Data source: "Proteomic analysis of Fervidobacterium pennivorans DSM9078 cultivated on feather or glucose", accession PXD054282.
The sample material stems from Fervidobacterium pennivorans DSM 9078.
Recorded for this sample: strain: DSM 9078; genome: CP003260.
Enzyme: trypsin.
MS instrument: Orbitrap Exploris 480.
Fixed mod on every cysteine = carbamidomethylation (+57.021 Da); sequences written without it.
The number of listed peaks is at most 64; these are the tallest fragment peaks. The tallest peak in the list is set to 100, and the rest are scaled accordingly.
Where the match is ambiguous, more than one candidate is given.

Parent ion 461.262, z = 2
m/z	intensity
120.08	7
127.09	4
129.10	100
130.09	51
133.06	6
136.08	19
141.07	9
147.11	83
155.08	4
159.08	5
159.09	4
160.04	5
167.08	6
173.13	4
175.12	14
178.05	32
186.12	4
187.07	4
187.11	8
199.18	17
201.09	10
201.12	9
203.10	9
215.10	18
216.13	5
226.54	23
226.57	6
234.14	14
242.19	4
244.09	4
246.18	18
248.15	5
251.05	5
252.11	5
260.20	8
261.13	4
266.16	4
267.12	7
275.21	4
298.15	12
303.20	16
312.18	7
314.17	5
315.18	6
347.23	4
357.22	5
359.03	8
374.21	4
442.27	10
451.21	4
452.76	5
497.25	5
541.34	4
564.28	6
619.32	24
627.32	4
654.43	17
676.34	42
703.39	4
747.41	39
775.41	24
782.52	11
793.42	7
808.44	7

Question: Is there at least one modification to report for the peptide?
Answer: No reportable modification.

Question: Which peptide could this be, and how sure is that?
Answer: LSRFDGVK
Certainty: confident

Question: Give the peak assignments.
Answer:
| m/z | ion |
|---|---|
| 147.11 | y1 |
| 246.18 | y2 |
| 303.20 | y3 |
| 201.12 | b2 |
| 357.22 | b3 |
| 619.32 | b5 |
| 676.34 | b6 |
| 775.41 | b7 |
| 129.10 | y1-H2O |
| 130.09 | y1-NH3 |
| 703.39 | y6-H2O |
| 173.13 | a2 |
| 747.41 | a7 |
| 120.08 | imm F |

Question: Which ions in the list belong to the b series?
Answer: b2, b3, b5, b6 and b7.

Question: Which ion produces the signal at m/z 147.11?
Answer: The ion at m/z 147.11 is y1, corresponding to the last residue (K), charge 1+.

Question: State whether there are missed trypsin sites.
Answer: 1, on the C-terminal side of R3.